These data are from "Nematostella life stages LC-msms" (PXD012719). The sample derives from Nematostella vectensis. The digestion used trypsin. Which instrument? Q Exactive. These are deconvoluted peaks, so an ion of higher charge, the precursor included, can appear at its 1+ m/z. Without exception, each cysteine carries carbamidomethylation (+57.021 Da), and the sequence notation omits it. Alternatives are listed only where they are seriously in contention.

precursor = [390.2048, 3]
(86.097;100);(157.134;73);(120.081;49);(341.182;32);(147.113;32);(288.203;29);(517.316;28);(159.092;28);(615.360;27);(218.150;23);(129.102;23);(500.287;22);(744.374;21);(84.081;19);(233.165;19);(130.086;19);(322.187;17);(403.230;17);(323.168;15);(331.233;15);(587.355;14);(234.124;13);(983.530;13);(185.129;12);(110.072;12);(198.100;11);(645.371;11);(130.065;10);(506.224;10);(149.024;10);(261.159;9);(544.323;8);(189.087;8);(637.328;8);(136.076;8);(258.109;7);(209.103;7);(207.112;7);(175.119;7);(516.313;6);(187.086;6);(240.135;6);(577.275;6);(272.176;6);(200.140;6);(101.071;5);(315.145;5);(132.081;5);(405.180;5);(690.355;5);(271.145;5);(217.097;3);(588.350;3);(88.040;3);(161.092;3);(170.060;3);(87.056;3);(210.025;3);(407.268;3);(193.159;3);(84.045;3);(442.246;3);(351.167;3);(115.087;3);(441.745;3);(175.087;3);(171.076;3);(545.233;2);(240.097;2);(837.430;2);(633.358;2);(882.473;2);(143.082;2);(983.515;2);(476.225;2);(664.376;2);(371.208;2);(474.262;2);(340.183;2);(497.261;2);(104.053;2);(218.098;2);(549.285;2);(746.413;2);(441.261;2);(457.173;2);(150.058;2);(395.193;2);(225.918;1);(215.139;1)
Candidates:
- TSSFTGAWLAK [very strong, 99%]
Chemical formula: C54H81N13O16 | Matched intensity: 45% | Cleavages seen: 8 of 10
Explained peaks: [(84.081, "Imm-K-NH3"), (86.097, "Imm-L/I"), (120.081, "Imm-F"), (129.102, "y1-H2O"), (130.086, "y1-NH3"), (147.113, "y1"), (159.092, "Imm-W"), (161.092, "a2"), (171.076, "b2-H2O"), (189.087, "b2"), (200.140, "y2-H2O"), (218.150, "y2"), (258.109, "b3-H2O"), (315.145, "int. GAW"), (331.233, "y3"), (371.208, "int. AWL"), (405.180, "b4-H2O"), (442.246, "int. AWLA"), (500.287, "y4-NH3"), (506.224, "b5-H2O"), (517.316, "y4"), (588.350, "y5"), (645.371, "y6"), (746.413, "y7")]